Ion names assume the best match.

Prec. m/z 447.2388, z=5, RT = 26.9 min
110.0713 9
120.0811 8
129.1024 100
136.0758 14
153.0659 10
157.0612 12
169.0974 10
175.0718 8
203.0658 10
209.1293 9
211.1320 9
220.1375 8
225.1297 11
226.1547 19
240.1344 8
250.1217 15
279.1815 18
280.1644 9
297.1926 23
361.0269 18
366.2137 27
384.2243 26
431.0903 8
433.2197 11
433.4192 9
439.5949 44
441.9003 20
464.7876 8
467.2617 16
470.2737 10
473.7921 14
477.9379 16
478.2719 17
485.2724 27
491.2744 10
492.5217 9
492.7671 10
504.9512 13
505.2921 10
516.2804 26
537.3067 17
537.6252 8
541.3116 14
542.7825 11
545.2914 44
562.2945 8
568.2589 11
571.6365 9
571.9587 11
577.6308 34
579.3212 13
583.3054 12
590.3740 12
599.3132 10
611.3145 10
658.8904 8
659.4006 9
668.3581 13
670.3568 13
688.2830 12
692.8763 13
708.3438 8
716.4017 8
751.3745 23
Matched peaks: 439.5949 (y11^3); 545.2914 (y14^3); 366.2137 (b4-H2O); 485.2724 (b5); 516.2804 (y13^3); 384.2243 (b4); 297.1926 (b3); 226.1547 (b2); 279.1815 (b3-H2O); 478.2719 (y12^3 M+1); 477.9379 (y12^3); 467.2617 (b5-H2O); 250.1217 (y2); 473.7921 (y8^2); 583.3054 (y15^3); 590.3740 (y5); 599.3132 (b6); 280.1644 (b3-NH3); 209.1293 (b2-NH3); 716.4017 (y12^2); 464.7876 (y8-H2O^2); 658.8904 (y11^2)
Hits: {"KPASTNSDDVRDEKVKVLKC": 0.99}
Elemental formula: C93H162N28O33S; Monoisotopic mass: 2231.1580 Da; Precursor error: -0.2 ppm; Intensity explained: 41%; From protein: Glucose-6-phosphate 1-dehydrogenase (G6PD, P11413); Position in protein: 275-294; Measured neutral mass: 2231.158 Da; Stretches of unproven order: K1-P2, V10-D12, E13-V15, K16-L18, K19-C20

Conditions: Organisms in this study: Escherichia coli and Homo sapiens. The sample: strain: A549; material: cells. The peptides under study were measured in the absence of a protease digestion step. MS/MS on Orbitrap Exploris 480, fragmentation by HCD.